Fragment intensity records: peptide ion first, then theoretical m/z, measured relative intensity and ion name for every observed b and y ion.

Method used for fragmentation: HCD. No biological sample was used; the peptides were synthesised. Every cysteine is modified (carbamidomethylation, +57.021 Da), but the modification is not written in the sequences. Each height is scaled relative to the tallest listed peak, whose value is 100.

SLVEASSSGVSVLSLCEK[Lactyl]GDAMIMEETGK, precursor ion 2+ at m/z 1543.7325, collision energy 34
147.113/16 y1,
201.123/42 b2,
204.134/23 y2,
300.192/23 b3,
305.182/50 y3,
429.234/17 b4,
434.225/35 y4,
500.271/28 b5,
563.267/40 y5,
587.304/19 b6,
694.308/100 y6,
807.392/54 y7,
818.389/16 b9,
917.457/28 b10,
938.432/40 y8,
1009.469/58 y9,
1124.496/24 y10,
1181.518/76 y11,
1381.634/36 y12,
1510.676/11 y13

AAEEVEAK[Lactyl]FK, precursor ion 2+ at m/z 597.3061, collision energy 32
143.081/100 b2,
147.113/25 y1,
272.124/34 b3,
294.181/33 y2,
397.226/8 y6++,
401.167/23 b4,
461.748/1 y7++,
494.297/23 y3,
565.334/46 y4,
694.377/85 y5,
700.315/1 b7,
793.445/67 y6,
922.488/40 y7,
1047.499/1 b9,
1051.531/25 y8,
1122.568/2 y9

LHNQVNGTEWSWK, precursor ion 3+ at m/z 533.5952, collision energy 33
147.113/66 y1,
247.130/5 b4++,
251.150/77 b2,
333.192/48 y2,
365.193/32 b3,
420.224/50 y3,
493.252/100 b4,
592.320/28 b5,
606.303/64 y4,
735.346/42 y5,
836.394/10 y6,
864.432/5 b8,
893.415/29 y7,
1007.458/21 y8

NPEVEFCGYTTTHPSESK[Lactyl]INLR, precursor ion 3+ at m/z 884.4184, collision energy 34
175.119/8 y1,
212.103/25 b2,
288.203/2 y2,
341.146/24 b3,
402.246/3 y3,
440.214/7 b4,
515.330/3 y4,
558.306/5 y9++,
569.257/5 b5,
626.836/5 y10++,
677.360/1 y11++,
715.446/2 y5,
716.325/1 b6,
727.884/3 y12++,
778.407/4 y13++,
802.478/6 y6,
859.939/4 y14++,
888.450/11 y15++,
931.521/3 y7,
968.905/2 b17++,
1018.553/9 y8,
1115.605/100 y9,
1252.664/19 y10,
1353.712/9 y11,
1454.760/6 y12,
1555.807/6 y13,
1718.871/1 y14,
1775.892/2 y15

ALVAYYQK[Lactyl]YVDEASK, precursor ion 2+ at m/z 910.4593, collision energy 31
147.113/15 y1,
185.128/100 b2,
234.145/19 y2,
284.197/98 b3,
305.182/16 y3,
355.234/39 b4,
434.225/22 y4,
505.271/2 b8++,
506.253/2 y8++,
518.297/10 b5,
549.251/33 y5,
570.283/3 y9++,
636.337/5 b10++,
648.320/24 y6,
651.814/2 y10++,
681.361/7 b6,
733.346/6 y11++,
758.372/2 b12++,
809.419/4 b7,
811.383/45 y7,
1009.535/5 b8,
1011.499/35 y8,
1139.558/27 y9,
1172.599/1 b9,
1271.667/1 b10,
1302.621/47 y10,
1386.694/1 b11,
1465.685/25 y11,
1536.722/19 y12,
1635.790/3 y13

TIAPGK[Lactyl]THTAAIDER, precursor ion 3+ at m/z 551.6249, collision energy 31
175.119/39 y1,
215.139/98 b2,
286.176/26 b3,
304.162/68 y2,
371.211/1 b7++,
388.201/24 y7++,
419.188/18 y3,
440.250/10 b5,
507.254/10 y9++,
532.273/6 y4,
603.310/4 y5,
607.312/6 y10++,
635.823/44 y11++,
674.347/17 y6,
675.357/12 b13++,
684.349/100 y12++,
719.868/74 y13++,
775.394/19 y7,
776.410/10 y14++,
912.453/19 y8,
1013.501/16 y9

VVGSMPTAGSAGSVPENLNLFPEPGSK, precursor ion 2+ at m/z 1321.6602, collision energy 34
147.113/2 y1,
199.144/10 b2,
234.145/5 y2,
256.166/4 b3,
291.166/3 y3,
343.198/12 b4,
388.219/100 y4,
474.238/4 b5,
517.262/3 y5,
614.314/77 y6,
743.376/5 b8,
761.383/35 y7,
874.467/7 y8,
887.429/2 b10,
988.510/10 y9,
1101.594/4 y10,
1201.588/2 b14,
1215.637/4 y11,
1441.732/46 y13,
1540.801/4 y14,
1627.833/3 y15,
1684.854/7 y16,
1755.891/2 y17,
1899.945/3 y19,
1970.982/2 y20

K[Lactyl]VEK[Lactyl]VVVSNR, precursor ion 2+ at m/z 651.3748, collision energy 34
175.119/17 y1,
289.162/4 y2,
300.192/21 b2,
376.194/24 y3,
429.234/30 b3,
475.262/25 y4,
574.331/46 y5,
629.350/11 b4,
673.399/40 y6,
728.419/5 b5,
873.515/29 y7,
1002.558/100 y8,
1101.626/16 y9

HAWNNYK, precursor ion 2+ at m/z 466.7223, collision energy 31
147.113/59 y1,
209.103/100 b2,
310.176/19 y2,
312.138/10 b5++,
362.674/4 y5++,
395.183/15 b3,
424.219/14 y3,
509.226/22 b4,
538.262/18 y4,
623.268/48 b5,
724.341/47 y5,
786.332/10 b6,
795.378/51 y6